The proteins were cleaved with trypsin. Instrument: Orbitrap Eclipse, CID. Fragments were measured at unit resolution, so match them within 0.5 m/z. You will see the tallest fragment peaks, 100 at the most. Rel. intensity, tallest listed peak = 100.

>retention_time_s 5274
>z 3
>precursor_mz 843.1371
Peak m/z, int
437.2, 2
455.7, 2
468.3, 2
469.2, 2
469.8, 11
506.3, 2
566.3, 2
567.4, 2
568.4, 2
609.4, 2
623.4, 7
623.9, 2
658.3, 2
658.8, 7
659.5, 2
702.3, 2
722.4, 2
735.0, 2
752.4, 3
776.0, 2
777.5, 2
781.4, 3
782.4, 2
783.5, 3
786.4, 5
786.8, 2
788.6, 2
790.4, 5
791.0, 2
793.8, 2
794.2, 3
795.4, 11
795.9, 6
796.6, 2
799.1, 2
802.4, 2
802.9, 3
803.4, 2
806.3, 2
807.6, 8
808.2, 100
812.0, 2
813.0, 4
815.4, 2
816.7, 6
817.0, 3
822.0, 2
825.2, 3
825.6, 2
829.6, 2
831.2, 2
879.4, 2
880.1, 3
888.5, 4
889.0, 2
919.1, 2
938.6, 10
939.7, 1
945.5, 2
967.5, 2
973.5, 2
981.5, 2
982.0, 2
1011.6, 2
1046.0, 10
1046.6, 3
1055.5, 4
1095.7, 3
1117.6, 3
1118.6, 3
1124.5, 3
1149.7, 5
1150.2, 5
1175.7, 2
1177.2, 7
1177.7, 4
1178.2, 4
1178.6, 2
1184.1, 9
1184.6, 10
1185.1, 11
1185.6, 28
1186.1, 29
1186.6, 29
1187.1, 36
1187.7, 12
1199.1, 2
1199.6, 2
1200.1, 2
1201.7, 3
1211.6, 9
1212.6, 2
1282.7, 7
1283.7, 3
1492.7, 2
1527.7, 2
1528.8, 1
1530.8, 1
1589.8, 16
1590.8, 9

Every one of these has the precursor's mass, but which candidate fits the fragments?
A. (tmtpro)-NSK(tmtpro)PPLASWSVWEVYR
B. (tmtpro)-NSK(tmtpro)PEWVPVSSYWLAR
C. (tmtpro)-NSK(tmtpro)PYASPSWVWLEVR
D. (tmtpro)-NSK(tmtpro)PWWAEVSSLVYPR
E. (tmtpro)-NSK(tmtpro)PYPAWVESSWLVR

Best fit: A
Per candidate, the matched b and y ions number 22 for A, 11 for B, 11 for C, 9 for D and 10 for E.

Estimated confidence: 0.99
Ion assignments:
437.2 y3
469.8 b3 2+ or y7 2+
752.4 y5
795.4 y13 2+ or b9 2+
888.5 b11 2+
938.6 y7 or b3
981.5 b12 2+
1011.6 y14 2+
1046.0 b13 2+ or y15-H2O 2+
1095.7 b14 2+
1124.5 y8
1177.2 b15 2+
1211.6 y9
1212.6 y9 iso1
1282.7 y10
1283.7 y10 iso1
1492.7 y12
1589.8 y13 or b9